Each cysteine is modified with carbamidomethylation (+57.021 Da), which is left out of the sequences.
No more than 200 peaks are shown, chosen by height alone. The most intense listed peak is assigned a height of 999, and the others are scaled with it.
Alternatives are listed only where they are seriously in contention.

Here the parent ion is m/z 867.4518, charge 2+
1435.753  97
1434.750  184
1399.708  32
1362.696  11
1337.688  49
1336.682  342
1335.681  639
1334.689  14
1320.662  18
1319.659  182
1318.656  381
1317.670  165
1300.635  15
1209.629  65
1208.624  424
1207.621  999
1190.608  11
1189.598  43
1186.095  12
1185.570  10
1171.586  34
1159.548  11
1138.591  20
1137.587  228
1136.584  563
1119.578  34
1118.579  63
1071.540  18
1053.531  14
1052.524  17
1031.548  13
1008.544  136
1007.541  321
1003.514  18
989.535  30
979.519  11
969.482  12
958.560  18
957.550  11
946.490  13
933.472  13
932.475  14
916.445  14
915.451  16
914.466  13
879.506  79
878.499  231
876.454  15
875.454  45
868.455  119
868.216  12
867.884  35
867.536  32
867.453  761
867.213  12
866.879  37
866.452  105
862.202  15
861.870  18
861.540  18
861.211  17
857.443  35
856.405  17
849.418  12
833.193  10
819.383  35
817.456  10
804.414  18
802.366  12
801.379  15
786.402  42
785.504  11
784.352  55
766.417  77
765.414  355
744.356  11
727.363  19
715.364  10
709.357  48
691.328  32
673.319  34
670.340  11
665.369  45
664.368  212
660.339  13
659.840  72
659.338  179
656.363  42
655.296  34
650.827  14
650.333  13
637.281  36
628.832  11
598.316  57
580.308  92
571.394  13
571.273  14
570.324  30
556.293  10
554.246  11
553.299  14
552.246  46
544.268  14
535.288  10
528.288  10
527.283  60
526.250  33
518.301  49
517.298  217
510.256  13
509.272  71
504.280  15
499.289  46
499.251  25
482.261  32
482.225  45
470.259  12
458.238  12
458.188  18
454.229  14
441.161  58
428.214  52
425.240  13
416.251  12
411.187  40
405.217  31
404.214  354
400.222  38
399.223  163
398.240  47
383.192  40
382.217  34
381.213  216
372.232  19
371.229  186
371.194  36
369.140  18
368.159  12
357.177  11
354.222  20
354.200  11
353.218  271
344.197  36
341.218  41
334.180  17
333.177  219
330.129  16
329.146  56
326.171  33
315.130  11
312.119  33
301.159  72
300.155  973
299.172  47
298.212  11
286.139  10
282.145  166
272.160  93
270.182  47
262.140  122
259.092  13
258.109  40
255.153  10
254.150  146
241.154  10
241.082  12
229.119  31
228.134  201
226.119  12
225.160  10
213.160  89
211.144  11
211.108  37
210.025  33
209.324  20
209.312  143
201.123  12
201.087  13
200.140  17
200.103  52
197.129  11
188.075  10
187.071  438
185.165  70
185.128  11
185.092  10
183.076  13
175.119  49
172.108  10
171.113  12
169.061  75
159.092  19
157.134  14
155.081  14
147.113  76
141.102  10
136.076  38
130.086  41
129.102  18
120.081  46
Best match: EGLVQAEELTFLAADK (confidence 0.99)
Modifications: none
Molecular formula: C77H124N18O27
Calculated mass: 1732.8883 Da
Error: +0.4 ppm
Precursor neutral mass: 1732.889 Da
Residues the ladder does not order: E1-G2
Assigned peaks:
y1: 147.11
y2: 262.14
y3: 333.18
y4: 404.21
y5: 517.30
y6: 664.37
y7: 765.41
y8: 878.50
y9: 1007.54
y10: 1136.58
y11: 1207.62
y12: 1335.68
y13: 1434.75
b2: 187.07
b3: 300.16
b4: 399.22
b5: 527.28
b6: 598.32
b7: 727.36
b8: 856.41
b9: 969.48
y1-H2O: 129.10
y1-NH3: 130.09
y5-H2O: 499.29
y9-H2O: 989.54
y10-H2O: 1118.58
y12-H2O: 1317.67
y12-NH3: 1318.66
y12-H2O 2+: 659.34
b2-H2O: 169.06
b3-H2O: 282.15
b4-H2O: 381.21
b5-H2O: 509.27
b5-NH3: 510.26
b6-H2O: 580.31
b7-H2O: 709.36
b10-H2O: 1052.52
a3: 272.16
a4: 371.23
a6: 570.32
precursor 2+: 867.45
internal LA-CO: 157.13
internal GL: 171.11
internal QA-CO: 172.11
internal AE-H2O: 183.08
internal LA: 185.13
internal LV-CO: 185.17
internal QA: 200.10
internal VQ-CO: 200.14
internal AE: 201.09
internal LV: 213.16
internal VQ: 228.13
internal EE-H2O: 241.08
internal AAD: 258.11
internal EE: 259.09
internal GLV: 270.18
internal VQA: 299.17
internal AEE-H2O: 312.12
internal QAE: 329.15
internal AEE: 330.13
internal LVQ: 341.22
internal LAAD: 371.19
internal GLVQ: 398.24
internal VQAE: 428.21
internal QAEE: 458.19
imm F: 120.08
b2 iso1: 188.08
b3 iso1: 301.16
y3 iso1: 334.18
a4 iso1: 372.23
b4-H2O iso1: 382.22
b4 iso1: 400.22
y4 iso1: 405.22
y5 iso1: 518.30
b5 iso1: 528.29
y12-H2O 2+ iso1: 659.84
y12-H2O 2+ iso2: 660.34
y6 iso1: 665.37
y7 iso1: 766.42
y8 iso1: 879.51
y9 iso1: 1008.54
b10-H2O iso1: 1053.53
y10-H2O iso1: 1119.58
y10 iso1: 1137.59
y10 iso2: 1138.59
y11 iso1: 1208.62
y11 iso2: 1209.63
y12-NH3 iso1: 1319.66
y12-NH3 iso2: 1320.66
y12 iso1: 1336.68
y12 iso2: 1337.69
y13 iso1: 1435.75

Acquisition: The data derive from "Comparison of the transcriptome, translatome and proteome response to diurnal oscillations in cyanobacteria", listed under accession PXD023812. Sample species: Synechocystis sp. PCC 6803 substr. GT-I. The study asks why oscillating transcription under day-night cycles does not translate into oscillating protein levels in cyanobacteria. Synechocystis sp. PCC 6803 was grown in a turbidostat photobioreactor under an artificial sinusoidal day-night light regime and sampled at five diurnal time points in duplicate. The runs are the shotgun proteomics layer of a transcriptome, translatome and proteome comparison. Experimental condition: strain: PCC 6803 substrain GT-I; material: cells; medium: BG-11; setting: turbidostat photobioreactor, artificial day-night light regime, 7% CO2. Digestion was done with trypsin. How were the spectra acquired? On Q Exactive HF, using HCD.